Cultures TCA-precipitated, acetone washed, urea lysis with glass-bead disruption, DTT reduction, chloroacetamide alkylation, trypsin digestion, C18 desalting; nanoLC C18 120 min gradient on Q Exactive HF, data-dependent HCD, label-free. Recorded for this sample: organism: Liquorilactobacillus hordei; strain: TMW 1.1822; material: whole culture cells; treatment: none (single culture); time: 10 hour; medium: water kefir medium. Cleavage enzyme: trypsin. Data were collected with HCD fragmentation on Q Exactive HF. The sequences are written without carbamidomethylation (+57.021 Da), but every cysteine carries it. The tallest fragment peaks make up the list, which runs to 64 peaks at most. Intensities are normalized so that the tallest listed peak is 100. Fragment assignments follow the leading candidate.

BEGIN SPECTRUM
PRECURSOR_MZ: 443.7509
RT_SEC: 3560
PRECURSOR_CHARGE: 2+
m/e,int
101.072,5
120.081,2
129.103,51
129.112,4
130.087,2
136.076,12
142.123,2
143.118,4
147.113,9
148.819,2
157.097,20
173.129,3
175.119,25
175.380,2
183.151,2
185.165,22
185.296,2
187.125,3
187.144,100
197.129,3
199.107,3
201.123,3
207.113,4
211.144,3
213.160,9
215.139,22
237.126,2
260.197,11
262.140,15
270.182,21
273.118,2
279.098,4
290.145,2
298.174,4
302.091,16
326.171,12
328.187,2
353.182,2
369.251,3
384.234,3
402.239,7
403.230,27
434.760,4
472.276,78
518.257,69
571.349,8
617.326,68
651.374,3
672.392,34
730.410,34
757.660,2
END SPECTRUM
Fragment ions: a2 at 129.103; imm. R at 129.112; b2 at 157.097; y1 at 175.119; int VI-CO at 185.165; int VI at 213.160; b3 at 270.182; y2-NH3 at 273.118; y2 at 290.145; int IVD at 328.187; b4 at 369.251; y3 at 403.230; y4 at 518.257; y5 at 617.326; y6 at 730.410
Peptide: GVIVDIDR
Chance of being right: 99%
Elemental formula: C38H67N11O13
Calculated mass: 885.4920 Da
Mass error: -5.3 ppm
Intensity explained: 48%
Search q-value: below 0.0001
Measured neutral mass: 885.487 Da
Order taken from the database: G1-V2